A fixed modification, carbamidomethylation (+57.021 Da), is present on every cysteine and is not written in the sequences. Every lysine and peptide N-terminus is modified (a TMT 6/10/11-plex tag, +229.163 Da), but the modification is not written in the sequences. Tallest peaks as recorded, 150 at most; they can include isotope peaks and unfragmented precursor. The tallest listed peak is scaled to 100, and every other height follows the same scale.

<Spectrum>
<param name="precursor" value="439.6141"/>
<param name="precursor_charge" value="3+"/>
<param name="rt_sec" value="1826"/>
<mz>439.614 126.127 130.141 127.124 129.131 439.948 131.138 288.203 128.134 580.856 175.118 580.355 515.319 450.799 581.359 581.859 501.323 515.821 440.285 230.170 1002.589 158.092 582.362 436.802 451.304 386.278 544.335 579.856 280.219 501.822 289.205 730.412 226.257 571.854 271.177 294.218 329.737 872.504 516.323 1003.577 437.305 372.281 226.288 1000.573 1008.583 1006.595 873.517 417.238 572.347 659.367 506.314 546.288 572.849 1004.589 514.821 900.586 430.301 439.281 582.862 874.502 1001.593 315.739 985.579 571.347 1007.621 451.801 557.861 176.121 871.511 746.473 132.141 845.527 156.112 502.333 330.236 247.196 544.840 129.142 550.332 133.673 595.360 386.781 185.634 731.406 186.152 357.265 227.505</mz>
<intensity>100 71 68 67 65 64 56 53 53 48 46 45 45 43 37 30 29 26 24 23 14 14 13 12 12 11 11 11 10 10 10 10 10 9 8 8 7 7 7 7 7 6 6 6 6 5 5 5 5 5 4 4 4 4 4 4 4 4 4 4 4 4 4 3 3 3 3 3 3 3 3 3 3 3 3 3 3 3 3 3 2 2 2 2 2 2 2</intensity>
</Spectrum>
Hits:
1. KALEELR 99%
Formula: C53[13C]8H107N13[15N]2O16
Monoisotopic mass: 1315.8229 Da
Share of listed intensity explained: 69%
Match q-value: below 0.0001
Measured neutral mass: 1315.820 Da
Stretches of unproven order: none
Fragment annotation: reporter = 126.127, reporter = 127.124, reporter = 128.134, reporter = 129.131, reporter = 129.142, reporter = 130.141, reporter = 131.138, reporter M+1 = 132.141, y1-NH3 = 158.092, y1 = 175.118, y1 M+1 = 176.121, whole tag = 230.170, y2-NH3 = 271.177, y2 = 288.203, y2 M+1 = 289.205, b1 2+ = 294.218, b2 2+ = 329.737, b2 2+ M+1 = 330.236, b3 2+ = 386.278, b3 2+ M+1 = 386.781, y3 = 417.238, p 3+ = 439.614, p 3+ M+1 = 439.948, p 3+ M+2 = 440.285, b4 2+ = 450.799, b4 2+ M+1 = 451.304, b4 2+ M+2 = 451.801, b5-H2O 2+ = 506.314, b5 2+ = 515.319, b5 2+ M+1 = 515.821, b5 2+ M+2 = 516.323, y4 = 546.288, b6 2+ = 571.854, y5 = 659.367, y6 = 730.412, b4 = 900.586

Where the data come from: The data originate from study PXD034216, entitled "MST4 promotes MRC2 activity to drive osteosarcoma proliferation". The sample material stems from Homo sapiens. The sample: strain: SaOS-2; material: osteosarcoma cells; tmt mix: MST4 overexpression and empty vector control, three replicates each. Cleavage enzyme: trypsin. Acquisition details: instrument Orbitrap Fusion, fragmentation HCD.